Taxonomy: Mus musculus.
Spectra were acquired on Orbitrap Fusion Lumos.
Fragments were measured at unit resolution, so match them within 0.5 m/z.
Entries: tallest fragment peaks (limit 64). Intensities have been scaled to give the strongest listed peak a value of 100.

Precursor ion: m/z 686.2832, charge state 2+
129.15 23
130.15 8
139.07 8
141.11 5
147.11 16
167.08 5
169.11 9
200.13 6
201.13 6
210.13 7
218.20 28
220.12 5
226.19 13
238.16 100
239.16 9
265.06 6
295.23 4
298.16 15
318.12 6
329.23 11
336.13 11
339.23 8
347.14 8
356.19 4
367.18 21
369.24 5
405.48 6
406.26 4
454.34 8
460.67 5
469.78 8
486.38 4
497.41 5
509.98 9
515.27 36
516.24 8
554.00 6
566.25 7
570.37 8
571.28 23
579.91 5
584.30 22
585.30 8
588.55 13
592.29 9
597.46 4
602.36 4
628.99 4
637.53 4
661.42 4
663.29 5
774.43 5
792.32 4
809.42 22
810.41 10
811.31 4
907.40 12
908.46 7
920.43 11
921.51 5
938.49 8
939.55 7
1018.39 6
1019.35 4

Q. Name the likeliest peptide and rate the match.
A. S(+79.97)PAEPKS(+79.97)PAEAK
Certainty: 0.99
Alternatives: none close

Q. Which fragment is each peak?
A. y1-H2O = 129.15, y1 = 147.11, b2-H3PO4 = 167.08, y2-H2O = 200.13, y2 = 218.20, b3-H3PO4 = 238.16, b2 = 265.06, b3-H2O = 318.12, y3-H2O = 329.23, b3 = 336.13, y3 = 347.14, b4-H3PO4 = 367.18, y8 2+ = 454.34, y9-H3PO4 2+ = 469.78, y9-H2O 2+ = 509.98, y5 = 515.27, y5 isotope = 516.24, y6-H3PO4 = 584.30, y6-H3PO4 isotope = 585.30, b6-H3PO4 = 592.29, y7-H2O = 792.32, y8-H3PO4 = 809.42, y7 = 810.41, y7 isotope = 811.31, y8 = 907.40, y8 isotope = 908.46, y9-H3PO4 = 938.49, y9-H2O = 1018.39, y9-H2O isotope = 1019.35

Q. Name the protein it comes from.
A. Neurofilament heavy polypeptide (Nefh, P19246), residues 565 to 576.

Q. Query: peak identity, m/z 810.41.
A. m/z 810.41 is y7: the last 7 residues (KSPAEAK), charge 1+.

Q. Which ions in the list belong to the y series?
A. y1, y2, y3, y5, y7 and y8.